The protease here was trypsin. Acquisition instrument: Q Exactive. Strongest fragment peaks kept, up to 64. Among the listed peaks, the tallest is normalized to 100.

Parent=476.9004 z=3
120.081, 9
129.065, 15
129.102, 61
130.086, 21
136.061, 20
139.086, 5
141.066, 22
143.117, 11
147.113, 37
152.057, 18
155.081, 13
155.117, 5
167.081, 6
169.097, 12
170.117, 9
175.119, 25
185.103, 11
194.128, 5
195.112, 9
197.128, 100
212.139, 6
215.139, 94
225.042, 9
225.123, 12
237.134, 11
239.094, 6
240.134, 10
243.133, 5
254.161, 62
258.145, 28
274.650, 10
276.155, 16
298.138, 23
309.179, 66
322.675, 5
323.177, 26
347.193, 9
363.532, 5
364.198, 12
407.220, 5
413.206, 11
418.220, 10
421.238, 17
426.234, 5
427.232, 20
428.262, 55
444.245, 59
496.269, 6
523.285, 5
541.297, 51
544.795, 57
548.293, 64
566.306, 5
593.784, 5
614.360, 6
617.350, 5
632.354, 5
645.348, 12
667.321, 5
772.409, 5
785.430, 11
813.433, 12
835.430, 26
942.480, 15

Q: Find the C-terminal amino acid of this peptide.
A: K, lysine.

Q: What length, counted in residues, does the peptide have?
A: Peptide length = 13 residues.

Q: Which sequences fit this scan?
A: ELPRPGAS[Phospho]PPAEK [near certain, 99%]

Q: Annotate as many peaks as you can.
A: 129.10 y1-H2O, 130.09 y1-NH3, 147.11 y1, 215.14 a2, 225.12 b2-H2O, 240.13 b4-NH3²⁺, 243.13 b2, 258.15 y2-H2O, 276.16 y2, 298.14 internal-PAE, 347.19 y3, 418.22 y9-H3PO4²⁺, 426.23 y4-H2O, 444.25 y4, 496.27 y10-H3PO4²⁺, 523.29 y5-H2O, 541.30 y5, 544.80 y11-H3PO4²⁺, 593.78 y11²⁺, 632.35 b6-H2O, 835.43 y9-H3PO4

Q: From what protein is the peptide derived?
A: GTP cyclohydrolase 1 (Gch1, Q05915), residues 17 to 29.